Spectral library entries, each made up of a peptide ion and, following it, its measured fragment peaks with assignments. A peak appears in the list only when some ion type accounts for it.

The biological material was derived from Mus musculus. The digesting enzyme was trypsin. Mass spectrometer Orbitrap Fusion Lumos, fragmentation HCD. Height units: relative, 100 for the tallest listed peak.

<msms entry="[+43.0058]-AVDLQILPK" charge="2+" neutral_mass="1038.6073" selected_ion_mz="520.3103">
<mzs>826.503 244.165 329.146 470.261 357.249 711.475 925.572 357.177 442.227 598.391 214.118 470.333 355.233 226.155 147.112 683.376 570.287 414.235 186.124 129.102 581.367 456.244 328.187 130.087</mzs>
<intensities>100 99 36 34 32 31 28 27 24 22 21 11 11 10 9 8 8 7 6 6 6 5 3 2</intensities>
<assignment>"y7" "y2" "b3" "int DLQI" "y3" "y6" "y8" "int DLQ" "b4" "y5" "b2" "y4" "int LQI" "y2-H2O" "y1" "b6" "b5" "a4" "a2" "y1-H2O" "y5-NH3" "int VDLQ" "int VDL" "y1-NH3"</assignment>
</msms>
Assignment confidence: highly likely